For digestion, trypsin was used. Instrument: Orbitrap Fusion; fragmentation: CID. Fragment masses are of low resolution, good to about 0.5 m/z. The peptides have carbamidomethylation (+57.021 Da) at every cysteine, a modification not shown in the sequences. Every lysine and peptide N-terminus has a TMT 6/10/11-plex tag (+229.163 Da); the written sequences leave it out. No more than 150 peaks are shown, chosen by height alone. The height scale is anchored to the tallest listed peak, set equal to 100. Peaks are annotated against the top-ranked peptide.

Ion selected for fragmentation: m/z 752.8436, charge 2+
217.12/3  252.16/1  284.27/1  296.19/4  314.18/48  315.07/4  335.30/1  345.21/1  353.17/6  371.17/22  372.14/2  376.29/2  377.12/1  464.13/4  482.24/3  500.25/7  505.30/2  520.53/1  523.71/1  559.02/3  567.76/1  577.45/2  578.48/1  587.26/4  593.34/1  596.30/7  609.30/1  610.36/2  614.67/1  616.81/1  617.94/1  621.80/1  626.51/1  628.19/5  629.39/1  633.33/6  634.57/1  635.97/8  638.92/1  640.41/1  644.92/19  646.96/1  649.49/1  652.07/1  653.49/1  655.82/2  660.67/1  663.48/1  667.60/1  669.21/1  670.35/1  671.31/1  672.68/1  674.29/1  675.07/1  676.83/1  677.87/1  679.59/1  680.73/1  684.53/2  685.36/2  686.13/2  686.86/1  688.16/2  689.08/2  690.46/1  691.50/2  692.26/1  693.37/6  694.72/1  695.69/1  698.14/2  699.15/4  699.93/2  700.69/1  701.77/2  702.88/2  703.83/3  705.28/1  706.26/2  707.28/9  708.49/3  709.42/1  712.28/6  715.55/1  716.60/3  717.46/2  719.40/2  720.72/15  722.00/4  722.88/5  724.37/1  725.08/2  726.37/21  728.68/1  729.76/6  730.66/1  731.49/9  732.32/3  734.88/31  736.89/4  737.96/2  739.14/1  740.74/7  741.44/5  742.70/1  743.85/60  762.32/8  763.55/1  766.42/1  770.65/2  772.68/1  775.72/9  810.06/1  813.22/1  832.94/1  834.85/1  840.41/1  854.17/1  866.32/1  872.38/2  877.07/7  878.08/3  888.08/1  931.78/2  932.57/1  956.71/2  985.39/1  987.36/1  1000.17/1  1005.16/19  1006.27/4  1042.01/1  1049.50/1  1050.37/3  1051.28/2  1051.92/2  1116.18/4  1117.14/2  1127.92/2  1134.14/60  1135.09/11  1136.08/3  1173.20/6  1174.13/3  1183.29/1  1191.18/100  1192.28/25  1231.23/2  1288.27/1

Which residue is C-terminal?
Residue: threonine (T).

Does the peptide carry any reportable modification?
Yes; oxidation on M1.

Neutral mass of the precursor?
By the relation M = (m/z − 1.00728) × 2, M is 1503.673 Da.

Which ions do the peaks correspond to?
y2 217.12, y3 314.18, y4 371.17, y5 500.25, y6 628.19, y8 872.38, b3 633.33, b4 762.32, b6 1005.16, b8 1191.18, y3-H2O 296.19, y4-H2O 353.17, y5-H2O 482.24, y7-NH3 726.37, precursor-H2O++ 743.85, y4 M+1 372.14, y6 M+1 629.39, b6 M+1 1006.27, b8 M+1 1192.28

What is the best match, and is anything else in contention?
1. M(+15.99)QQEDQEGPPT 99%

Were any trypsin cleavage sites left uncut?
None.